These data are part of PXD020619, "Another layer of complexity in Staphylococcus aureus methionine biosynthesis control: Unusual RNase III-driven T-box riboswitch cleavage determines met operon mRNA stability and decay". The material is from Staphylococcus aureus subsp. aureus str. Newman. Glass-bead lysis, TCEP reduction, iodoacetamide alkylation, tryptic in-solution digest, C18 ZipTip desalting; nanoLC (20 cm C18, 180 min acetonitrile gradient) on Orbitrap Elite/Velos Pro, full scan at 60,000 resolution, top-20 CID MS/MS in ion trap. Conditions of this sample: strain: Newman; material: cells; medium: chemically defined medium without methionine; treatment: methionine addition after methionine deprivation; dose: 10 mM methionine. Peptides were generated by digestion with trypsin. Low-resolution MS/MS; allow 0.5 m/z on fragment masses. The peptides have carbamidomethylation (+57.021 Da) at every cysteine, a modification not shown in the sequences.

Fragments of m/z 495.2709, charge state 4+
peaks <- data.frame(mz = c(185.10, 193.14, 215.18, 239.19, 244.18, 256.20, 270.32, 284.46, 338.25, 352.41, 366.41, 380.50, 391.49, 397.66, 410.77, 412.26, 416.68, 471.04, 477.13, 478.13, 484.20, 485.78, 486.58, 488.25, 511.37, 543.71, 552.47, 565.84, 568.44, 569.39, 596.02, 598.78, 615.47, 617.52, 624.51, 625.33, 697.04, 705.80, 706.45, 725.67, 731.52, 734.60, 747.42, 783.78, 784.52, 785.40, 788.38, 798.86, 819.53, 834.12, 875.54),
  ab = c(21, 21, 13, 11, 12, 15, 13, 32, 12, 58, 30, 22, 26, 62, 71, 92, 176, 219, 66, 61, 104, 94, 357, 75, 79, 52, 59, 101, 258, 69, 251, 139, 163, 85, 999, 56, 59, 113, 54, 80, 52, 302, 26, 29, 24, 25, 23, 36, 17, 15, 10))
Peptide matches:
#1 KIAVVGYGSQGHAHAQNLK	99%
Modified residues: none; Chemical formula: C87H140N28O25; Precursor mass error: +0.0 ppm; Bonds covered: 8 of 18; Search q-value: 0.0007; Protein's organism: Staphylococcus aureus
Identified fragments:
* 488.25 = y9++
* 552.47 = y10++
* 596.02 = y11++
* 624.51 = y12++
* 416.68 = y12+++
* 705.80 = y13++
* 471.04 = y13+++
* 734.60 = y14++
* 617.52 = y18+++
* 412.26 = b4+
* 511.37 = b5+
* 568.44 = b6+
* 731.52 = b7+
* 366.41 = b7++
* 788.38 = b8+
* 875.54 = b9+
* 615.47 = y12-H2O++
* 484.20 = y4-H2O+ or y14-H2O+++
* 569.39 = b6+ isotope